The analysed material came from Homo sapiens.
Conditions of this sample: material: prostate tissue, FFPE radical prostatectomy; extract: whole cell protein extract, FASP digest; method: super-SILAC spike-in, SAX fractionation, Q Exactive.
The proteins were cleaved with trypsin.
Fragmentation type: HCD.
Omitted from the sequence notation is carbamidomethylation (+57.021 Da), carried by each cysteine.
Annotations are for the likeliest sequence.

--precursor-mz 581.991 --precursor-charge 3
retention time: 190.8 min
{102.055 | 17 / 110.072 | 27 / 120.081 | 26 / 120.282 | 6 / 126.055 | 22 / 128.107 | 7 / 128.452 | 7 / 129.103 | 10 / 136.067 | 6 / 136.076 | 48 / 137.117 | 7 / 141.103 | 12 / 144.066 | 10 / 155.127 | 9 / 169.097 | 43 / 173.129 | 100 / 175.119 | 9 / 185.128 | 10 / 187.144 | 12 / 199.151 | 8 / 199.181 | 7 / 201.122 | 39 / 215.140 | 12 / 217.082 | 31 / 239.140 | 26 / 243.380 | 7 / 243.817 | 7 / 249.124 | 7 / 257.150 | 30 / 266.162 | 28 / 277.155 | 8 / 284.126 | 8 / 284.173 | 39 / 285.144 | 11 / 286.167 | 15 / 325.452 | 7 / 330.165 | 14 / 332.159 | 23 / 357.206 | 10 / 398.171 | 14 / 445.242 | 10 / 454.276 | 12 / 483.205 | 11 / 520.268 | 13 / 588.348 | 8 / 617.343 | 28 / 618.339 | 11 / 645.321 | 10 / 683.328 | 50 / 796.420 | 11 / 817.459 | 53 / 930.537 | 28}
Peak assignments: 102.06 = imm. E; 110.07 = imm. H; 129.10 = y1-18; 136.08 = imm. Y; 144.07 = a1; 257.15 = a2; 266.16 = y2-18; 284.17 = y2; 285.14 = b2; 330.17 = LSE internal; 357.21 = y6-17^2+; 454.28 = y4; 483.21 = b4-18; 617.34 = y5; 683.33 = b6-18; 796.42 = b7-18; 817.46 = y7; 930.54 = y8
Top hit: [+42.0106]-ELSELSLLSLYGIHK 90%
Modified residues: acetylation on the N-terminus; Elemental formula: C80H130N18O25; Taxon: Homo sapiens; Stretches of unproven order: E1-L2, S3-L7, S9-L10, G12-I13, H14-K15